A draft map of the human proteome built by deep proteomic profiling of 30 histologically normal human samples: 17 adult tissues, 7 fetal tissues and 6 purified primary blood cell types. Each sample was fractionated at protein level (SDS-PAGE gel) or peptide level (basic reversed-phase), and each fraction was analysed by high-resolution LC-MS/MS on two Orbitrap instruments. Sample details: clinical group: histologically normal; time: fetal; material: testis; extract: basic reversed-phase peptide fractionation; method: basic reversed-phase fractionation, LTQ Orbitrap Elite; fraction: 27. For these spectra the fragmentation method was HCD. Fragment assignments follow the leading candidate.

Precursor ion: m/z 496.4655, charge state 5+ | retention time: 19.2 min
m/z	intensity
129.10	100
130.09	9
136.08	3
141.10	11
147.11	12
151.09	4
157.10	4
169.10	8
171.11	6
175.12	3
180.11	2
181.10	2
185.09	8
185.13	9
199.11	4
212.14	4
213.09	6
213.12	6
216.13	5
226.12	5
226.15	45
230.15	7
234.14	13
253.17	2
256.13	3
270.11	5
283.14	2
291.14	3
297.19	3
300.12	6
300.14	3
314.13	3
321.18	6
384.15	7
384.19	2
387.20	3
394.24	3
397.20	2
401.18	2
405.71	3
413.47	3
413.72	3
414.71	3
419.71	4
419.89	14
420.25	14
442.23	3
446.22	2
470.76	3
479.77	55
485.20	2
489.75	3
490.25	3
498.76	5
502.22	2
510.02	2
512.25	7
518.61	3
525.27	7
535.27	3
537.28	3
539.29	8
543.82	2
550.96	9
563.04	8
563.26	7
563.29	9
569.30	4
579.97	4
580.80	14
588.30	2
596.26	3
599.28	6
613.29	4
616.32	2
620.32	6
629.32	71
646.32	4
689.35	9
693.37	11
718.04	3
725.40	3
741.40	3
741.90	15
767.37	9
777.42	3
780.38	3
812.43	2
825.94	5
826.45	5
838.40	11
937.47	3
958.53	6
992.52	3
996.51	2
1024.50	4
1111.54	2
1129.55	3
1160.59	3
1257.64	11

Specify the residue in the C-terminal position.
Lysine, symbol K.

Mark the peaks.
[(147.11, "y(1) +K"), (234.14, "y(2) +S"), (321.18, "y(3) +S"), (420.25, "y(4) +V"), (535.27, "y(5) +D"), (689.35, "y(7) +PG"), (958.53, "y(9) +LR"), (479.77, "y(9)(2+)"), (537.28, "y(10)(2+) +D"), (1160.59, "y(11) +S"), (580.80, "y(11)(2+)"), (1257.64, "y(12) +P"), (629.32, "y(12)(2+)"), (419.89, "y(12)(3+)"), (693.37, "y(13)(2+) +K"), (741.90, "y(14)(2+) +P"), (777.42, "y(15)(2+) +A"), (518.61, "y(15)(3+)"), (825.94, "y(16)(2+) +P"), (550.96, "y(16)(3+)"), (579.97, "y(17)(3+) +S"), (718.04, "y(21)(3+)"), (230.15, "b(2) +KT"), (442.23, "b(4) +PD"), (613.29, "b(6) +GN"), (414.71, "b(8)(2+) +KS"), (996.51, "b(10) +PA"), (498.76, "b(10)(2+)"), (129.10, "y(1)-H2O"), (130.09, "y(1)-NH3"), (216.13, "y(2)-H2O"), (470.76, "y(9)-H2O(2+)"), (620.32, "y(12)-H2O(2+)"), (212.14, "b(2)-H2O"), (213.12, "b(2)-NH3"), (596.26, "b(6)-NH3"), (405.71, "b(8)-H2O(2+)"), (489.75, "b(10)-H2O(2+)"), (490.25, "b(10)-NH3(2+)"), (141.10, "internal PA-CO"), (157.10, "internal SP-CO"), (169.10, "internal PA"), (171.11, "internal TP-CO"), (181.10, "internal TP-H2O"), (185.09, "internal SP"), (199.11, "internal TP"), (213.09, "internal PD"), (226.15, "internal PK"), (256.13, "internal SPA"), (270.11, "internal PDG"), (297.19, "internal APK"), (300.12, "internal PSD"), (314.13, "internal TPD"), (384.15, "internal PDGN"), (387.20, "internal GNKS"), (394.24, "internal PAPK"), (512.25, "internal PDGNK"), (525.27, "internal PKPSD"), (569.30, "internal PSDLR"), (599.28, "internal PDGNKS"), (826.45, "y(16)(2+) 13C")]

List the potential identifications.
KTPDGNKSPAPKPSDLRPGDVSSK, 99%

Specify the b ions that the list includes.
b2, b4, b6, b8 and b10.

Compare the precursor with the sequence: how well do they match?
Theoretical m/z = 496.4648, thus error = +1.5 ppm.

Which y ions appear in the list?
y1, y2, y3, y4, y5, y7, y9, y10, y11, y12, y13, y14, y15, y16, y17 and y21.